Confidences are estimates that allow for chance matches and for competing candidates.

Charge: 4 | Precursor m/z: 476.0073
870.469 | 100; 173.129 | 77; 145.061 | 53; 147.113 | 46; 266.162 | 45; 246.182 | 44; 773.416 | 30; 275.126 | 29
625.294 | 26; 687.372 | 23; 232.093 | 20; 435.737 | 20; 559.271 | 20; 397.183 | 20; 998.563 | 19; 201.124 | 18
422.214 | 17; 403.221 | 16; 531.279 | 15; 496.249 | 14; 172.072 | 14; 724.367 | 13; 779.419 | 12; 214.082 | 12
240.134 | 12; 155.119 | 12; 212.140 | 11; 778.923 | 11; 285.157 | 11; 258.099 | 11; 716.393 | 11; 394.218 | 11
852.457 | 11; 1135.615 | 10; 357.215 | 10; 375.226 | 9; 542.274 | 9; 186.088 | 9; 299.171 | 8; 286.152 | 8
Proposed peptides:
- GNIHHKPGGGQVEVKSEK - likely, 75%
Neutral mass: 1900.000 Da
Interpreted peaks: y1 (147.113), b2 (172.072), b3 (285.157), b4 (422.214), b5 (559.271), b6 (687.372), b11^2 (542.274), a4 (394.218), a5 (531.279)

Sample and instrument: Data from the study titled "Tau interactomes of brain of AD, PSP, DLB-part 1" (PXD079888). The sample material stems from Homo sapiens. The proteins underwent trypsin digestion. Which instrument and fragmentation? Q Exactive and HCD.